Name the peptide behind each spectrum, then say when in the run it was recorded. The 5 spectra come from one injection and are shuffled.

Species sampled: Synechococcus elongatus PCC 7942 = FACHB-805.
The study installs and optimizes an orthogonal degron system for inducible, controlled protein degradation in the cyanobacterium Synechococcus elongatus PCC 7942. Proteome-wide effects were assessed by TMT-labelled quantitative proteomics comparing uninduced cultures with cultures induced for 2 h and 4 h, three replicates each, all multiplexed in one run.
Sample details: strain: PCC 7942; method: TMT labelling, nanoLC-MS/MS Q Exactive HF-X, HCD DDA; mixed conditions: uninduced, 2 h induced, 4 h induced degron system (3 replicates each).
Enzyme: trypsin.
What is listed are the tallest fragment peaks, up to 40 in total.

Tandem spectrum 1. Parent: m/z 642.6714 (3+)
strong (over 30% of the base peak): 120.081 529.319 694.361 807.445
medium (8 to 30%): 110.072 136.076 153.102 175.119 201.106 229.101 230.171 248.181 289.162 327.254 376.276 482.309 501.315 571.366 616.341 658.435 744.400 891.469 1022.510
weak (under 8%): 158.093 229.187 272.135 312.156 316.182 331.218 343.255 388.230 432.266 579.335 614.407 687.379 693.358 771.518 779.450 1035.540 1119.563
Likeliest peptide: [+229.1629]-TTFDLPMFGADLVGGR
Confidence: confident, 99%
Marked peaks:
- 120.081: Imm-F
- 158.093: y1-NH3
- 175.119: y1
- 201.106: int(PM-CO)
- 229.101: int(PM)
- 230.171: tag ion
- 272.135: y3-NH3
- 289.162: y3
- 331.218: b1
- 388.230: y4
- 432.266: b2
- 501.315: y5
- 579.335: b3
- 616.341: y6
- 687.379: y7
- 694.361: b4
- 744.400: y8
- 779.450: a5
- 807.445: b5
- 891.469: y9
- 1022.510: y10
- 1035.540: b7
- 1119.563: y11
Recorded at 93.9 min

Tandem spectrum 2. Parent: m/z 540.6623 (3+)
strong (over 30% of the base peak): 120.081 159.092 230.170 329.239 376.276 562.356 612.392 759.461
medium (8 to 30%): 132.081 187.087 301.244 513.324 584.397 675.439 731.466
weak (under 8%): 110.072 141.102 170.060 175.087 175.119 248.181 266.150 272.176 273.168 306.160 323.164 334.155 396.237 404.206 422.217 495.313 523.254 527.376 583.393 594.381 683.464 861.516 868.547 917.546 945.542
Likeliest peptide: [+229.1629]-VPSVFWIWK[+229.1629]
Confidence: confident, 99%
Marked peaks:
- 120.081: Imm-F
- 159.092: Imm-W
- 230.170: tag ion
- 273.168: y2-NH3^2+
- 301.244: a1
- 306.160: int(FW-CO)
- 329.239: b1
- 334.155: int(FW)
- 376.276: y1
- 495.313: b3-H2O
- 513.324: b3
- 562.356: y2
- 584.397: a4
- 594.381: b4-H2O
- 612.392: b4
- 675.439: y3
- 731.466: a5
- 759.461: b5
- 861.516: y4
- 917.546: a6
- 945.542: b6
Recorded at 95.9 min

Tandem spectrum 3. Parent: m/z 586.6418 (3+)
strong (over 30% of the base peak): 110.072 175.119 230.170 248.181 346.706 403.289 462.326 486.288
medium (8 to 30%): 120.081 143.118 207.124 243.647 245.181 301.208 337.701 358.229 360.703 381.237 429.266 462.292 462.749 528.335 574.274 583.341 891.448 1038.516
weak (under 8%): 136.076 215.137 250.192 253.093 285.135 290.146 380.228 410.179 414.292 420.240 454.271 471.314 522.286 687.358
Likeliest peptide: [+229.1629]-QAGPHFGFIFHDR
Confidence: confident, 99%
Marked peaks:
- 110.072: Imm-H
- 120.081: Imm-F
- 175.119: y1
- 230.170: tag ion
- 253.093: int(HD)
- 285.135: int(HF)
- 290.146: y2
- 358.229: b1
- 360.703: b5^2+
- 410.179: y3-NH3
- 429.266: b2
- 462.749: b7^2+
- 486.288: b3
- 574.274: y4
- 583.341: b4
- 687.358: y5
- 891.448: y7
- 1038.516: y8
Recorded at 42.8 min

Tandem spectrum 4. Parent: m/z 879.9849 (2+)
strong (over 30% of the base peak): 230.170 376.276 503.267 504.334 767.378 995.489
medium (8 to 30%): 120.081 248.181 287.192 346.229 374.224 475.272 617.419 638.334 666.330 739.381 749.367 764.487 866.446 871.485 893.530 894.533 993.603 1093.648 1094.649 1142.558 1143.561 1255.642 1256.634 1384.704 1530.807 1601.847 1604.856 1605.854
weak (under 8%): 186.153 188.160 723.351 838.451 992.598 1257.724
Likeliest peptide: [+229.1629]-GSEYTVEFLQK[+229.1629]
Confidence: confident, 99%
Marked peaks:
- 120.081: Imm-F
- 230.170: tag ion
- 287.192: b1
- 346.229: a2
- 374.224: b2
- 376.276: y1
- 475.272: a3
- 503.267: b3
- 504.334: y2
- 617.419: y3
- 638.334: a4
- 666.330: b4
- 739.381: a5
- 749.367: b5-H2O
- 764.487: y4
- 767.378: b5
- 838.451: a6
- 866.446: b6
- 893.530: y5
- 894.533: y5 isotope
- 992.598: y6
- 995.489: b7
- 1093.648: y7
- 1094.649: y7 isotope
- 1142.558: b8
- 1143.561: b8 isotope
- 1255.642: b9
- 1256.634: b9 isotope
Recorded at 64.0 min

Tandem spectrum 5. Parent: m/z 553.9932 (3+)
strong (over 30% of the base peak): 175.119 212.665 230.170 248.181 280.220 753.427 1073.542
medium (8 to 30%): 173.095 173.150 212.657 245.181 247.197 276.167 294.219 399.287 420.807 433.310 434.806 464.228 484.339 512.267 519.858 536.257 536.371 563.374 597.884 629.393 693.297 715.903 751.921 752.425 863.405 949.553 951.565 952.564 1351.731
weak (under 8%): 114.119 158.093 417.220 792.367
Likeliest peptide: [+229.1629]-K[+229.1629]PLAVASC[+57.0215]AER
Confidence: confident, 99%
Marked peaks:
- 158.093: y1-NH3
- 175.119: y1
- 230.170: tag ion
- 294.219: b1^2+
- 399.287: b3^2+
- 434.806: b4^2+
- 484.339: b5^2+
- 519.858: b6^2+
- 563.374: b7^2+
- 693.297: y6
- 792.367: y7
- 863.405: y8
- 1073.542: y10
Recorded at 29.2 min